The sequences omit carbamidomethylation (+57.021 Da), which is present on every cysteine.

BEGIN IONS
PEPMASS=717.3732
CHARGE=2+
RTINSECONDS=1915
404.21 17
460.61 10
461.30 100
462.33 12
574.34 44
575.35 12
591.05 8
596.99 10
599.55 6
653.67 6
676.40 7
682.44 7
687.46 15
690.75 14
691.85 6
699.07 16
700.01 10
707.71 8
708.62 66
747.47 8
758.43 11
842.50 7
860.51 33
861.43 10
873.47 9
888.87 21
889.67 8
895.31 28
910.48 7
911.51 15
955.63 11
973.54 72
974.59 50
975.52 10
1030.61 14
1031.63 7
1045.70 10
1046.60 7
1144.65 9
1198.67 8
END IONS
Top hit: GAIFATDALLGNDR
Chance of being right: 0.99
Formula: C62H100N18O21 | Monoisotopic mass: 1432.7310 Da | Backbone bonds with an ion: 10 of 13 | Species: Eubacterium limosum | Precursor neutral mass: 1432.732 Da | Cleavage: one end was not made by the enzyme
Peak labels:
| m/z | ion |
|---|---|
| 404.21 | y3 |
| 461.30 | y4 |
| 574.34 | y5 |
| 687.46 | y6 |
| 758.43 | y7 |
| 873.47 | y8 |
| 1045.70 | y10 |
| 596.99 | y11++ |
| 653.67 | y12++ |
| 676.40 | b7 |
| 747.47 | b8 |
| 860.51 | b9 |
| 973.54 | b10 |
| 1030.61 | b11 |
| 1144.65 | b12 |
| 842.50 | b9-H2O |
| 955.63 | b10-H2O |
| 708.62 | parent-H2O++ |
| 462.33 | y4 isotope |
| 575.35 | y5 isotope |
| 861.43 | b9 isotope |
| 1031.63 | b11 isotope |
| 1046.60 | y10 isotope |

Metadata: Species of origin: Eubacterium limosum. Protease for the digest: trypsin. Acquired on Orbitrap Fusion. Fragments were measured at unit resolution, so match them within 0.5 m/z.